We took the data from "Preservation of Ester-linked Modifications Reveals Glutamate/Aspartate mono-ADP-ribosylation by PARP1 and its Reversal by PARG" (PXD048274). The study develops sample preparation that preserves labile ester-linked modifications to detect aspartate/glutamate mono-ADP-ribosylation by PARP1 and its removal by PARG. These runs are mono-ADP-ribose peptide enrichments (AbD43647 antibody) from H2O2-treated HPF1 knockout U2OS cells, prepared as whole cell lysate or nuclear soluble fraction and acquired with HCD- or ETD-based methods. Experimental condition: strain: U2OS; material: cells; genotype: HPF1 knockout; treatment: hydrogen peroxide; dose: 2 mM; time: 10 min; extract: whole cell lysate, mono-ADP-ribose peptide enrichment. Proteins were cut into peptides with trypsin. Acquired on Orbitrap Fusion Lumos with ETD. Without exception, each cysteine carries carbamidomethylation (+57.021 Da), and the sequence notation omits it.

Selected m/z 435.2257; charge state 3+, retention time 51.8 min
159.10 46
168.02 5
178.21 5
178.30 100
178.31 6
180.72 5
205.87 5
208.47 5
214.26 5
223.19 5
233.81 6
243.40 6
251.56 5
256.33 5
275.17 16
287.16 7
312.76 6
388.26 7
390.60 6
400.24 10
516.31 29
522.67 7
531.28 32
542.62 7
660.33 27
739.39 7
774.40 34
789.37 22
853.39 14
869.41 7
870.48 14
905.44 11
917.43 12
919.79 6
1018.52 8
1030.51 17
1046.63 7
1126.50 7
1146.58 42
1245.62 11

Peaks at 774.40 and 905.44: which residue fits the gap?
Subtraction gives 131.04, which matches the residue mass of methionine (M) (131.04).

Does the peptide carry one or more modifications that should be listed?
No, there is none to report.

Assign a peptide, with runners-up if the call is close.
EKLQEEMLQR - confident

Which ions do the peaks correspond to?
z1 159.10; c2 275.17; z2 287.16; c3 388.26; z3 400.24; c4 516.31; z4 531.28; z5 660.33; c6 774.40; z6 789.37; c7 905.44; z7 917.43; c8 1018.52; z8 1030.51; c9 1146.58